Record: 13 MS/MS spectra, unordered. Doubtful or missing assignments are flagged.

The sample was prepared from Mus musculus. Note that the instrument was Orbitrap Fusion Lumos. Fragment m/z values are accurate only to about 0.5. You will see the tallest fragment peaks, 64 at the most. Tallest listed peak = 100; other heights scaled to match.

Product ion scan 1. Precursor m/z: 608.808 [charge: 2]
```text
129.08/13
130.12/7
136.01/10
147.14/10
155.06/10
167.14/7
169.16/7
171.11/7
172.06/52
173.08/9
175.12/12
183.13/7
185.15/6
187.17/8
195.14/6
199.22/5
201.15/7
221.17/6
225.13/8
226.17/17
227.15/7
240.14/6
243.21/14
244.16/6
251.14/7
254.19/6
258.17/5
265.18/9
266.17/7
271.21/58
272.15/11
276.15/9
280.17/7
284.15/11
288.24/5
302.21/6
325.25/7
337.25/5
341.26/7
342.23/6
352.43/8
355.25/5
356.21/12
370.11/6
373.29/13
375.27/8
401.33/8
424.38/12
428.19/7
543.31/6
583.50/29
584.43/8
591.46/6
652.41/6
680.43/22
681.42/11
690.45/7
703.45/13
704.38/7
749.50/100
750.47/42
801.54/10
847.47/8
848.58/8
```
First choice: GNVVPS[+79.9663]PLPTR
Probability: 99%
Observed mass: 1215.601 Da | Residues the ladder does not order: G1-N2, P5-S6, P7-L8
Ion assignments:
155.06  b2-NH3
172.06  b2
175.12  y1
243.21  a3
254.19  b3-NH3
258.17  y2-H2O
271.21  b3
276.15  y2
355.25  y3-H2O
356.21  y3-NH3
373.29  y3
424.38  y7++
583.50  y5
584.43  y5 13C
652.41  y6-H3PO4
749.50  y7-H3PO4
847.47  y7

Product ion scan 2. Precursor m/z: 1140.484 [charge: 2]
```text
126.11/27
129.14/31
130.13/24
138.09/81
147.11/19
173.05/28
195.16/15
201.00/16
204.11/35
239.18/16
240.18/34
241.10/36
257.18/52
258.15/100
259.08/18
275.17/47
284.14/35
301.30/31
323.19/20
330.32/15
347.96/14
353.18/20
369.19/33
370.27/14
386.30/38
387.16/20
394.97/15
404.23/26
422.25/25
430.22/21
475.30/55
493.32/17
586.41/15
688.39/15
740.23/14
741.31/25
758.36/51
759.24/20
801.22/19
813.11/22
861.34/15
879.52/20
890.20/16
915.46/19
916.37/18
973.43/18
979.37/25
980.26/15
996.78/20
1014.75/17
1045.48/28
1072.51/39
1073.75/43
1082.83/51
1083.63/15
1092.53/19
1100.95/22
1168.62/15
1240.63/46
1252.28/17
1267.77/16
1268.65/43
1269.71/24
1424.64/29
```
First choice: GDQEEELDRPVSS[+79.9663]PGEAEQK
Probability: 90%
Not ruled out: GDQEEELDRPVS[+79.9663]SPGEAEQK 10%
These differ only in where the modification sits.
Observed mass: 2278.953 Da | Residues the ladder does not order: G1-D2, P10-V11, S12-S13, P14-E16
Ion assignments, assuming the first:
129.14  y1-H2O
147.11  y1
173.05  b2
257.18  y2-H2O
258.15  y2-NH3
275.17  y2
284.14  b3-NH3
301.30  b3
404.23  y3
430.22  b4
475.30  y4
688.39  b6
741.31  y7-NH3
758.36  y7
759.24  y7 13C
801.22  b7
861.34  y15++
890.20  b17-H3PO4++
916.37  b8
1072.51  b9
1268.65  b11
1269.71  b11 13C
1424.64  b13-H3PO4

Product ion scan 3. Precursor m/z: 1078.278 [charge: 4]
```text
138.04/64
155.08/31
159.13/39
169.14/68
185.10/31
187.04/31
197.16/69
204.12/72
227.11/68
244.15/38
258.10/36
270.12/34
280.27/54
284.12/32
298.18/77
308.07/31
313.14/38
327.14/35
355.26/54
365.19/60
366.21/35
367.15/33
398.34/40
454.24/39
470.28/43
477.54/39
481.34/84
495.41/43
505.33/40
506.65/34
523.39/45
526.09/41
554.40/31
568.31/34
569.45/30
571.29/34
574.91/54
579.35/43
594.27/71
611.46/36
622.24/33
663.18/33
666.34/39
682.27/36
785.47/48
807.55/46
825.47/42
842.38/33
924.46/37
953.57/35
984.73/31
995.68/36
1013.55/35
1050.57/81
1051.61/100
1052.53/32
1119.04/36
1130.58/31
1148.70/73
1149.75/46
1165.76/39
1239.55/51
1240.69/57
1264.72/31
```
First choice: no reliable match
Observed mass: 4309.083 Da

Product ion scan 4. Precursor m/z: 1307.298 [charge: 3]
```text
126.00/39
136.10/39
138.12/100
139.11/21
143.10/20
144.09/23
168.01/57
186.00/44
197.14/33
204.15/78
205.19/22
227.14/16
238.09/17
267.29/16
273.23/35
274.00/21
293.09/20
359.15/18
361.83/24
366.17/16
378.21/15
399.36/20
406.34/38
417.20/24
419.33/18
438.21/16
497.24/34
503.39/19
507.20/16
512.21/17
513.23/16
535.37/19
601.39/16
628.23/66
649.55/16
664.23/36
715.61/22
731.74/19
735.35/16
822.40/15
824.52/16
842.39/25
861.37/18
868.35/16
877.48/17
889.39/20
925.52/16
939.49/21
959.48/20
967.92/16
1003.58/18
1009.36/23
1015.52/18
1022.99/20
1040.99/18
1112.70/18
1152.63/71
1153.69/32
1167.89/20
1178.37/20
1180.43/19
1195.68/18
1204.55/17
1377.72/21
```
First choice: unidentified
Observed mass: 3918.872 Da

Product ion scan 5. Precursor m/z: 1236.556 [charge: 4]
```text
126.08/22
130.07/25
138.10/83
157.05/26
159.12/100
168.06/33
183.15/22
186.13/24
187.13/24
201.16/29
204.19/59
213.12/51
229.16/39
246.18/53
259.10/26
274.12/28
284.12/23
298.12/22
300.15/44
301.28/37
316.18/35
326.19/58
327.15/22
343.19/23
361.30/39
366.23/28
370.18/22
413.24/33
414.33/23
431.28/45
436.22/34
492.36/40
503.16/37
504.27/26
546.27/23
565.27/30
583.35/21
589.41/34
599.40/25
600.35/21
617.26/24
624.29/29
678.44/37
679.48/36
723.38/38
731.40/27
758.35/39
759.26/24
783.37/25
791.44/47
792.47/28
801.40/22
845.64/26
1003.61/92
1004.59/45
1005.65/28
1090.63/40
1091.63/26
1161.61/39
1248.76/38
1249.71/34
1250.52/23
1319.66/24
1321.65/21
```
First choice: no reliable match
Observed mass: 4942.195 Da

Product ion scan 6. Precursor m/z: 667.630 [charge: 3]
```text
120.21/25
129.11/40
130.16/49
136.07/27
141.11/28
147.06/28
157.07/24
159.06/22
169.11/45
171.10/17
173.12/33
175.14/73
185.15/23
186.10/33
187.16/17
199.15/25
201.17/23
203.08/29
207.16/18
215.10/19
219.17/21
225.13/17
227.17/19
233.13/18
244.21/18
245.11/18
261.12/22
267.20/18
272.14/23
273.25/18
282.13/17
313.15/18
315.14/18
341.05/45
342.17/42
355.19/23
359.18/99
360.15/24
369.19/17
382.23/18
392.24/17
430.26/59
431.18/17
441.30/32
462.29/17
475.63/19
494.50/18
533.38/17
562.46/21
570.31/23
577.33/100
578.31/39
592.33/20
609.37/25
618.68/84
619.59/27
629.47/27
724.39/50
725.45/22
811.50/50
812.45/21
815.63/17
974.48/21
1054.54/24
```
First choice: none found
Observed mass: 1999.868 Da

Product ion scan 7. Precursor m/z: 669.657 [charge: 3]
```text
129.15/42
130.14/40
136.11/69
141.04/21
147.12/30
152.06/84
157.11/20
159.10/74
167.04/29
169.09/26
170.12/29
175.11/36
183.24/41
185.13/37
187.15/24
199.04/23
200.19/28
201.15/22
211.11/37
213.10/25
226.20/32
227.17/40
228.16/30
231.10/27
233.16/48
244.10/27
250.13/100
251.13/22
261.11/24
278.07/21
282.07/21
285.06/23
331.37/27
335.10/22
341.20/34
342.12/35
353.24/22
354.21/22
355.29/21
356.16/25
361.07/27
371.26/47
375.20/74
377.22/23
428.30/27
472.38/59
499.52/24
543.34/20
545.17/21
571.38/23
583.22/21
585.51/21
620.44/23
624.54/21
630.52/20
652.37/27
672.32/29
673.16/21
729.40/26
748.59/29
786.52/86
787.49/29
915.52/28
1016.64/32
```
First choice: NYPLPS[+79.9663]PAATEGGSLTPVR
Probability: 90%
Not ruled out: NYPLPSPAAT[+79.9663]EGGSLTPVR 10%
These differ only in where the modification sits.
Observed mass: 2005.949 Da | Residues the ladder does not order: N1-Y2, L4-A9, S14-L15, P17-V18
Ion assignments, assuming the first:
136.11  imm(Y)
157.11  y1-H2O
175.11  y1
250.13  a2
261.11  b2-NH3
278.07  b2
353.24  y3-H2O
354.21  y3-NH3
371.26  y3
375.20  b3
472.38  y4
672.32  y6
729.40  y7
786.52  y8
787.49  y8 13C
915.52  y9
1016.64  y10

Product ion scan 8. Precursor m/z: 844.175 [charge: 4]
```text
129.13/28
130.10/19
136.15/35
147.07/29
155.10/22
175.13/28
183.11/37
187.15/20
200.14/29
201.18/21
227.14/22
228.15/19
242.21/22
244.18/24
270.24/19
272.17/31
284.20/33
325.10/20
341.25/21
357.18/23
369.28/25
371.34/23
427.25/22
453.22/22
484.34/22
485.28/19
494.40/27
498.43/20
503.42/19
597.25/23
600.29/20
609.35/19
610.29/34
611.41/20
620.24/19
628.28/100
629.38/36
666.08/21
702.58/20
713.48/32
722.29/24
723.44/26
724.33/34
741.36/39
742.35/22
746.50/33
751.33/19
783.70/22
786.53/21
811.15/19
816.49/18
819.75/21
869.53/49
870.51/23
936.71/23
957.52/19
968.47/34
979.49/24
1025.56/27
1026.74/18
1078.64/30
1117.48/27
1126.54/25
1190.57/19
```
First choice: HTSTSNIQVGPPELTAISNHVSS[+79.9663]PLELSIHK
Probability: 90%
Not ruled out: HTSTSNIQVGPPELTAISNHVS[+79.9663]SPLELSIHK 5%
These differ only in where the modification sits.
Observed mass: 3372.671 Da | Residues the ladder does not order: H1-T4, S5-N6, P12-V21, S22-S23, P24-E26, S28-I29
Ion assignments, assuming the first:
129.13  y1-H2O
147.07  y1
284.20  y2
371.34  b7++
427.25  b4
484.34  y4
503.42  y9-H3PO4++
597.25  y5
600.29  a6
610.29  b12++ or b6-H2O
628.28  b6
629.38  b6 13C
724.33  b7-NH3
741.36  b7
742.35  b7 13C
819.75  precursor-H3PO4++++
869.53  b8
870.51  b8 13C
936.71  y8
968.47  b9
1025.56  b10
1026.74  b10 13C
1126.54  y20++
1190.57  y10

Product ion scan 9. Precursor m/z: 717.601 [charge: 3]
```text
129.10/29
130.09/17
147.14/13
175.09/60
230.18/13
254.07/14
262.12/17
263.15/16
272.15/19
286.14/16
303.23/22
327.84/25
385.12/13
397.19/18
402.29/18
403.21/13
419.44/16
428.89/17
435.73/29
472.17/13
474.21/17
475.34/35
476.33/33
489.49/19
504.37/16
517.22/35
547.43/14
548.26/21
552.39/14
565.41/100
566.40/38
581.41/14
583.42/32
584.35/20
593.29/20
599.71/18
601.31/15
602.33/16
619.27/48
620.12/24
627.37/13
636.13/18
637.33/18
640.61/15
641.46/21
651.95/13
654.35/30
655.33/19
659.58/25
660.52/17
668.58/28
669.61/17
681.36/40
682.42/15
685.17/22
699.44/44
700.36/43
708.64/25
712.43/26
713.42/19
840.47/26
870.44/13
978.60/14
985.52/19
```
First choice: DSGHEES[+79.9663]DQTDSEHDVQR
Probability: 50%
Not ruled out: DSGHEESDQT[+79.9663]DSEHDVQR 45%
These differ only in where the modification sits.
Observed mass: 2149.781 Da
Ion assignments, assuming the first:
175.09  y1
286.14  y2-NH3
303.23  y2
397.19  b4
402.29  y3
435.73  y7++
517.22  y4
583.42  b10++
641.46  b11++
654.35  y5
870.44  y7
985.52  y8

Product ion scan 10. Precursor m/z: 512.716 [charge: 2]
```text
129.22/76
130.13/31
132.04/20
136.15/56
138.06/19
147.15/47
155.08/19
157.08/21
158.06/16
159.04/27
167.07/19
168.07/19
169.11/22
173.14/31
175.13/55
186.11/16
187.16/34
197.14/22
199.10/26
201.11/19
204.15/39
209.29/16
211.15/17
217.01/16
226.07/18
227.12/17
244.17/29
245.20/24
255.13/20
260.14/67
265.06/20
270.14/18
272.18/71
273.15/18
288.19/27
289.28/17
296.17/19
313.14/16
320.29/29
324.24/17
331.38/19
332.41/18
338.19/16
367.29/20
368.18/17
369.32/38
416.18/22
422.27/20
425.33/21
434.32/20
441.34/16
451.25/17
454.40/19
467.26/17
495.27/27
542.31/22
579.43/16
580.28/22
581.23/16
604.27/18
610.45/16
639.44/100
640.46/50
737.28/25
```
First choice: TWPGS[+79.9663]GSPR
Probability: 55%
Not ruled out: TWPGSGS[+79.9663]PR 40%
These differ only in where the modification sits.
Observed mass: 1023.417 Da
Ion assignments, assuming the first:
157.08  y1-H2O
159.04  imm(W)
175.13  y1
255.13  y2-NH3
260.14  a2
270.14  b2-H2O
272.18  y2
288.19  b2
369.32  y7++
416.18  y4
542.31  y6-H3PO4
639.44  y7-H3PO4
640.46  y7-H3PO4 13C
737.28  y7

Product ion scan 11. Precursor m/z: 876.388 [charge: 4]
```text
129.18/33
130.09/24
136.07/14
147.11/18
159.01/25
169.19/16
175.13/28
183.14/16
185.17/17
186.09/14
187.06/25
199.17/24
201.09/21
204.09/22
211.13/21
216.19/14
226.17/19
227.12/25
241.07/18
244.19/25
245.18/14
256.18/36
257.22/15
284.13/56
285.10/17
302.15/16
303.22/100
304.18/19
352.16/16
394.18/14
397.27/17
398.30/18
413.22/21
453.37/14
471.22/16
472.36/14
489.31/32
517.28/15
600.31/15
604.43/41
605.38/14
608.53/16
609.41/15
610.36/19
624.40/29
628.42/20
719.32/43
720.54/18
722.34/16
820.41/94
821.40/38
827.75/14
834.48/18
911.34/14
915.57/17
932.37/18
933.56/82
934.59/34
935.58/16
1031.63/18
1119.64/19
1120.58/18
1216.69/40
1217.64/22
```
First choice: unassigned
Observed mass: 3501.523 Da

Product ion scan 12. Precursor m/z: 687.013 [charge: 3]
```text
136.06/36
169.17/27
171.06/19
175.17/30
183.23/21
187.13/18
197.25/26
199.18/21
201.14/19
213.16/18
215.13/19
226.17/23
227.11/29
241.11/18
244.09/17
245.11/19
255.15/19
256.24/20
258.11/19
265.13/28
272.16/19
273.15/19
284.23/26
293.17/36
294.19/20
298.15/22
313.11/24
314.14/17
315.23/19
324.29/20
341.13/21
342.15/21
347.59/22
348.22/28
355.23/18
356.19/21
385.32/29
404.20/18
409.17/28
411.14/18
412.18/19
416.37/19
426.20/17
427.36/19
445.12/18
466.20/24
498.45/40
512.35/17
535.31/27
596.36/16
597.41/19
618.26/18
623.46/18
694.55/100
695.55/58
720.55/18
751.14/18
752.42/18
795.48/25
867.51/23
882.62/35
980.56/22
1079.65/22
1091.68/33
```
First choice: DGTGLGLGGGS[+79.9663]PGASTPVLLPR
Probability: 65%
Not ruled out: DGT[+79.9663]GLGLGGGSPGASTPVLLPR 20%
These differ only in where the modification sits.
Observed mass: 2058.017 Da
Ion assignments, assuming the first:
175.17  y1
272.16  y2
385.32  y3
498.45  y4
596.36  b7-H2O
597.41  y5
694.55  y6
695.55  y6 13C
795.48  y7
882.62  y8

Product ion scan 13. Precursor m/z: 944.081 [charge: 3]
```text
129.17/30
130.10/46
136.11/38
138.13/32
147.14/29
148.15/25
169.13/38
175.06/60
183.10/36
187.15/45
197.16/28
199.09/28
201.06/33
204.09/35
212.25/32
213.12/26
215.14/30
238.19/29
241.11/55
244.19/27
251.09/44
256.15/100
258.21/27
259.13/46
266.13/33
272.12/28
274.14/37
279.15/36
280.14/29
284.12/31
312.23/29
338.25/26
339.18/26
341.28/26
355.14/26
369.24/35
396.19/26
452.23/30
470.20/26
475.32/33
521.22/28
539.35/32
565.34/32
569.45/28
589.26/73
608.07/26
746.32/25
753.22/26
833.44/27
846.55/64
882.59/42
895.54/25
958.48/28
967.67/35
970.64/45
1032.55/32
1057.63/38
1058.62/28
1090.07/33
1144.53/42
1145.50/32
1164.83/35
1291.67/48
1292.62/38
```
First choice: SSVITS[+79.9663]LEGLGSDNVFSSHEDNHYR
Probability: 45%
Not ruled out: SSVIT[+79.9663]SLEGLGSDNVFSSHEDNHYR 40%; SS[+79.9663]VITSLEGLGSDNVFSSHEDNHYR 10%
These differ only in where the modification sits.
Observed mass: 2829.221 Da
Ion assignments, assuming the first:
136.11  imm(Y)
147.14  a2
175.06  y1 or b2
238.19  y3++
256.15  b3-H2O
274.14  b3
338.25  y2
369.24  b4-H2O
470.20  b5-H2O
475.32  y3
589.26  y4
753.22  y12++
833.44  y6
882.59  y15++
958.48  y17-H2O++
967.67  y17++
970.64  y7
1057.63  y8
1058.62  y8 13C
1144.53  y9
1145.50  y9 13C
1291.67  y10
1292.62  y10 13C